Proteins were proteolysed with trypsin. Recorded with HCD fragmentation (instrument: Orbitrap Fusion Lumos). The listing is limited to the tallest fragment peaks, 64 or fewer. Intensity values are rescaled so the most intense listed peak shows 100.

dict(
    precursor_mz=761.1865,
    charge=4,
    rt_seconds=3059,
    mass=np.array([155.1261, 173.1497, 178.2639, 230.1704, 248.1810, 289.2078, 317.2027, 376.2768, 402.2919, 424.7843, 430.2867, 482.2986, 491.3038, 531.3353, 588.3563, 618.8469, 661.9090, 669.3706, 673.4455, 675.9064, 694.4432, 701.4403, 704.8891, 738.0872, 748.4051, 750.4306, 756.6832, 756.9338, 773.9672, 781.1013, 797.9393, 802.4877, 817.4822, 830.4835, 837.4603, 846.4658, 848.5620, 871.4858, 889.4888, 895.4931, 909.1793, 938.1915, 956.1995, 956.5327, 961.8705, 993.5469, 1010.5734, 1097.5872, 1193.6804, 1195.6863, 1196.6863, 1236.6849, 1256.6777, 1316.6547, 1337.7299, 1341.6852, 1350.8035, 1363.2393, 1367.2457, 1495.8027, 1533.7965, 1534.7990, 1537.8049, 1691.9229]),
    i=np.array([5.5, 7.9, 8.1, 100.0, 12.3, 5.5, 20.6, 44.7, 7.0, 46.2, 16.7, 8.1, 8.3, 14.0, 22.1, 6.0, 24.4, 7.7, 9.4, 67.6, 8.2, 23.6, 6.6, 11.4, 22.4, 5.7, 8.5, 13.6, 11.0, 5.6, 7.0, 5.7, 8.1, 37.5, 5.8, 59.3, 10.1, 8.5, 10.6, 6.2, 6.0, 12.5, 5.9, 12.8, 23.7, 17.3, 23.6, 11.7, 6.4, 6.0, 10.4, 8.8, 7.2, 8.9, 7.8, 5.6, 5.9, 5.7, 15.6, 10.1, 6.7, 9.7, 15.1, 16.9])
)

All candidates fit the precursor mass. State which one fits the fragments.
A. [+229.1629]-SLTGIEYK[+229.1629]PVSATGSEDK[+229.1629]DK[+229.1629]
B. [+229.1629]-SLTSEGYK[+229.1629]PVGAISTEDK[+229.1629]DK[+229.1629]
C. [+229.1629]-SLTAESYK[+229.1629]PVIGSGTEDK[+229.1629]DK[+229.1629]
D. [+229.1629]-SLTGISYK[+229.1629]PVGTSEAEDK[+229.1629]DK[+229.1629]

A, i.e. [+229.1629]-SLTGIEYK[+229.1629]PVSATGSEDK[+229.1629]DK[+229.1629].

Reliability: 99%
Annotation: y1 = 376.2768; y2 = 491.3038; y3 = 848.5620; y3++ = 424.7843; y4++ = 482.2986; y7 = 1236.6849; y7++ = 618.8469; y8 = 1337.7299; y8++ = 669.3706; y9++ = 704.8891; y10 = 1495.8027; y10++ = 748.4051; y11++ = 797.9393; y12 = 1691.9229; y12++ = 846.4658; y14+++ = 738.0872; y15+++ = 781.1013; y18+++ = 871.4858; y19+++ = 909.1793; b1 = 317.2027; b2 = 430.2867; b3 = 531.3353; b4 = 588.3563; b5 = 701.4403; b6 = 830.4835; b7 = 993.5469; b8 = 1350.8035; b8++ = 675.9064; b10++ = 773.9672; b11++ = 817.4822; b17++ = 1097.5872; b19+++ = 889.4888; y12-H2O++ = 837.4603; a1 = 289.2078; a2 = 402.2919; a5 = 673.4455; a6 = 802.4877; p-H2O++++ = 756.6832; p-NH3++++ = 756.9338; cleaved tag = 230.1704